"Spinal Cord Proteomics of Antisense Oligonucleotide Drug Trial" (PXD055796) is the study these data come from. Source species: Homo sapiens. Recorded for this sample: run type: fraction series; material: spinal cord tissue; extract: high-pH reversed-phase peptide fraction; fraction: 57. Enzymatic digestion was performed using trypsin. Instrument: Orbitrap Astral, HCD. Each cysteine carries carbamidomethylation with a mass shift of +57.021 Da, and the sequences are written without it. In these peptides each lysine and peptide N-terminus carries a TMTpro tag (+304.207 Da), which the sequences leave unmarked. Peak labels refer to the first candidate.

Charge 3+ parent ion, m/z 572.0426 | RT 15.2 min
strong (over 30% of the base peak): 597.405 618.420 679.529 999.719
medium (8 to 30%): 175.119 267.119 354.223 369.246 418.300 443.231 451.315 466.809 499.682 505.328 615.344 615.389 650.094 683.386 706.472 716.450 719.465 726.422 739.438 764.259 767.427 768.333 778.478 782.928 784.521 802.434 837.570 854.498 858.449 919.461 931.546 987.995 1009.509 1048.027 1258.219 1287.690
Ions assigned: y1 = 175.12, b1 = 418.30, b2 = 505.33, y5 = 597.41, b3 = 618.42, b4 = 719.47
Best hit: ISITLVSVPLIVR
Probability correct: 99%
Error: -1.7 ppm
Intensity explained: 21%
Cleavages seen: 6 of 12
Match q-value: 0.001
Protein: Protein FAM210B, mitochondrial (FAM210B, Q96KR6)
Organism: Homo sapiens
Measured neutral mass: 1713.106 Da
Order not shown by the fragments: L5-V8, P9-V12